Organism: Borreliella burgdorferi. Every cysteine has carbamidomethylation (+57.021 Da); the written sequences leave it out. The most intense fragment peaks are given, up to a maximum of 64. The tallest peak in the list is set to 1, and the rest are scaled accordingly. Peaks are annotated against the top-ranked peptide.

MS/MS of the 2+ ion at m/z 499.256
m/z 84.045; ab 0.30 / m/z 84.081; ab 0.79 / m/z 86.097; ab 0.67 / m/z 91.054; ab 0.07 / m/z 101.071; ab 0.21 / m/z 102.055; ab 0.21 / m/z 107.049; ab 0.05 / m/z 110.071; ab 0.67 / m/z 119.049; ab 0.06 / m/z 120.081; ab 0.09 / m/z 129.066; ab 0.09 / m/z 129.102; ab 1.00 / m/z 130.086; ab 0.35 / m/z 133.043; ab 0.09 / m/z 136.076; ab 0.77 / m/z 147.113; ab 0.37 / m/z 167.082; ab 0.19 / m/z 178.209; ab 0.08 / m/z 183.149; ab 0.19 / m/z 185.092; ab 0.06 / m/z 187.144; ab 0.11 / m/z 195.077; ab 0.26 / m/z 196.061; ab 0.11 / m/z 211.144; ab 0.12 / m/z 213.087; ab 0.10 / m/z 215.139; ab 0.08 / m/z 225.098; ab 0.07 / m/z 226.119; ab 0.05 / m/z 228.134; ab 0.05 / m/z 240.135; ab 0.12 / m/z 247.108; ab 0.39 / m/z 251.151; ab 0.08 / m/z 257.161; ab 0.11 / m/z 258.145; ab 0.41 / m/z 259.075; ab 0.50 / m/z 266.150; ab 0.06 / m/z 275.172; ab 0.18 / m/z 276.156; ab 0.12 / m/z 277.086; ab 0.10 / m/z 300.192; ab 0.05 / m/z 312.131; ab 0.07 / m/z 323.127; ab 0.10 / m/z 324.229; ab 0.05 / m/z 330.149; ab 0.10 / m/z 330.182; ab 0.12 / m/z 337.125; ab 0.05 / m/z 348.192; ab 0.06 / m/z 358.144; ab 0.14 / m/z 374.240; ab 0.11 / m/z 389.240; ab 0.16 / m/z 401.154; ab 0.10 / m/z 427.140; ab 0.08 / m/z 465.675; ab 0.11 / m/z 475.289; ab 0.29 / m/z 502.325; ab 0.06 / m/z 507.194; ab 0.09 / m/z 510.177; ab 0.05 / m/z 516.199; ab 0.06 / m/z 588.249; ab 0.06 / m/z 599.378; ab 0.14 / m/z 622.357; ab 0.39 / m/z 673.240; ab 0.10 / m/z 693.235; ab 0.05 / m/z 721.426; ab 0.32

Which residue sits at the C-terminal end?
Lysine (K)

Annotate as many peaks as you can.
84.045 [immonium E-H2O] | 84.081 [immonium K-NH3] | 101.071 [immonium Q] | 102.055 [a(1)+] | 120.081 [immonium F] | 129.102 [y(1)-H2O+] | 130.086 [y(1)-NH3+] | 147.113 [y(1)+] | 213.087 [b(2)-CH4SO+] | 257.161 [y(2)-H2O+] | 258.145 [y(2)-NH3+] | 259.075 [b(2)-H2O+] | 275.172 [y(2)+] | 277.086 [b(2)+] | 330.182 [internal VFT-H2O] | 348.192 [internal VFT] | 358.144 [b(3)-H2O+] | 374.240 [y(3)+] | 475.289 [y(4)+] | 622.357 [y(5)+] | 721.426 [y(6)+]

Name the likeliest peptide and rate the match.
{"EM[Oxidation]VFTVQK": "99%"}

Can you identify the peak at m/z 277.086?
The peak at m/z 277.086 is b(2)+: the first 2 residues (EM), charge 1+.

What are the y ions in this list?
y1, y2, y3, y4, y5 and y6.

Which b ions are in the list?
b2.